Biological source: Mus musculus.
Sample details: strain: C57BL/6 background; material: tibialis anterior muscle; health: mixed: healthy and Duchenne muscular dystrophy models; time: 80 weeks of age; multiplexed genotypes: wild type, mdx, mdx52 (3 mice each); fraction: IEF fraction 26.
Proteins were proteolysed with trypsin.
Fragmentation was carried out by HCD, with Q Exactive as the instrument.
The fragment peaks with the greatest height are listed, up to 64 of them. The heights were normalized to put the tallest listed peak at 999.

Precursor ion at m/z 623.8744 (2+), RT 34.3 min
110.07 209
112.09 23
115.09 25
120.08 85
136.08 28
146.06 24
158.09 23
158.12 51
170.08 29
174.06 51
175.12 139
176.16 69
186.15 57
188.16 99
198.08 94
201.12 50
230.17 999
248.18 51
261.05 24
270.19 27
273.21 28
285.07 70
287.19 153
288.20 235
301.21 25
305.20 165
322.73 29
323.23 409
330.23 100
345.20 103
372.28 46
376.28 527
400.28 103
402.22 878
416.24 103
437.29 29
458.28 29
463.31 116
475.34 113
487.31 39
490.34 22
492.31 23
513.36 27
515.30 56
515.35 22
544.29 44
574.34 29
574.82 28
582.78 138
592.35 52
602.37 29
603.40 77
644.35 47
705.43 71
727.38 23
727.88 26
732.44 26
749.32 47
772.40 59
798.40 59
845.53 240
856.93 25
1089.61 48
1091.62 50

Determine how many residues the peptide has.
The peptide is 7 residues long.

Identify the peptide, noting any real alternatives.
[TMT6plex]-GN[Deamidated]LEQVK[TMT6plex] (confident, 99%)

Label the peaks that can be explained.
* 230.17 = whole tag
* 287.19 = b1
* 376.28 = y1
* 402.22 = b2
* 475.34 = y2
* 487.31 = a3
* 515.30 = b3
* 603.40 = y3
* 644.35 = b4
* 732.44 = y4
* 772.40 = b5
* 845.53 = y5

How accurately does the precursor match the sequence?
The theoretical value, m/z 623.8740, yields a relative error of +0.6 ppm.

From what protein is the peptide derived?
Phosphorylase b kinase regulatory subunit beta (Phkb, Q7TSH2), residues 372 to 378.

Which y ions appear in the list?
y1, y2, y3, y4 and y5.